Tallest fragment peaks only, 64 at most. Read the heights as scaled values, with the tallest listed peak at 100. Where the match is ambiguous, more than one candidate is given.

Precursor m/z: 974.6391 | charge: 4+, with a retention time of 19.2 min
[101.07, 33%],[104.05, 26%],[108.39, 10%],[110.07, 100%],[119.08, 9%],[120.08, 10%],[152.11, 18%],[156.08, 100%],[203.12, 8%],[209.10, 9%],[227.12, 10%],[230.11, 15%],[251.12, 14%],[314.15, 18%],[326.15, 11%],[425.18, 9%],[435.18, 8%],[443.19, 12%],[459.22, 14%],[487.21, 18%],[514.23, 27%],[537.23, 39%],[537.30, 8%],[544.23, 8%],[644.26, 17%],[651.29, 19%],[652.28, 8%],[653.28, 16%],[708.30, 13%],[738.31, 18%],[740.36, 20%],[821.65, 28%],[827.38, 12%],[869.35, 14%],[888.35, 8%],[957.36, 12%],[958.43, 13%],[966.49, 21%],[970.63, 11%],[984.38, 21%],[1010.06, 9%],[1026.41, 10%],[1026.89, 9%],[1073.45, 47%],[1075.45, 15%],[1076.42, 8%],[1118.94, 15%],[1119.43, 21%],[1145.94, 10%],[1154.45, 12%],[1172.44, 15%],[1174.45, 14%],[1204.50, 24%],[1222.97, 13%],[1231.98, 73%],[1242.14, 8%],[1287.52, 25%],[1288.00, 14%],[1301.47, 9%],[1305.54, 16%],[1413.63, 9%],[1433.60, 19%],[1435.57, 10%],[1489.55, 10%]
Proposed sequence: FMAHGK(+68.03)SMDMTQPEGEHSAHEGMEGMDMSHAESAH (very high)
Molecular formula: C158H235N47O57S6
Precursor mass error: +0.4 ppm
Cleavages seen: 23 of 34
Measured neutral mass: 3894.527 Da
Residues whose order the peaks leave open: F1-H4, P13-E14, G15-H17, S18-E21, G22-M23, G25-M26
Marked peaks: y1 at 156.08, y2 at 227.12, y3 at 314.15, y4 at 443.19, y5 at 514.23, y6 at 651.29, y6++ at 326.15, y7 at 738.31, y8 at 869.35, y8++ at 435.18, y9 at 984.38, y11 at 1172.44, y12 at 1301.47, y14 at 1489.55, y18++ at 957.36, y21++ at 1118.94, y23++ at 1231.98, y23+++ at 821.65, b4 at 487.21, b5 at 544.23, b6 at 740.36, b7 at 827.38, b8 at 958.43, b9 at 1073.45, b9++ at 537.23, b10 at 1204.50, b11 at 1305.54, b11++ at 653.28, b12 at 1433.60, y2-H2O at 209.10, y4-H2O at 425.18, y11-H2O at 1154.45, y22-H2O++ at 1174.45, y23-H2O++ at 1222.97, b11-H2O at 1287.52, b11-H2O++ at 644.26, b12-H2O++ at 708.30, b18-H2O++ at 1026.41, a2 at 251.12, a4 at 459.22, int. TQ at 230.11, Imm-Q at 101.07, Imm-M at 104.05, Imm-H at 110.07, Imm-F at 120.08

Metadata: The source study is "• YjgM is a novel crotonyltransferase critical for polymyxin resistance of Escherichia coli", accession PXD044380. Biological source: Escherichia coli. Recorded for this sample: material: whole-cell protein; genotype: wild type; extract: crotonyl-lysine peptide enrichment. Digest: trypsin. Instrument: Q Exactive; fragmentation: HCD.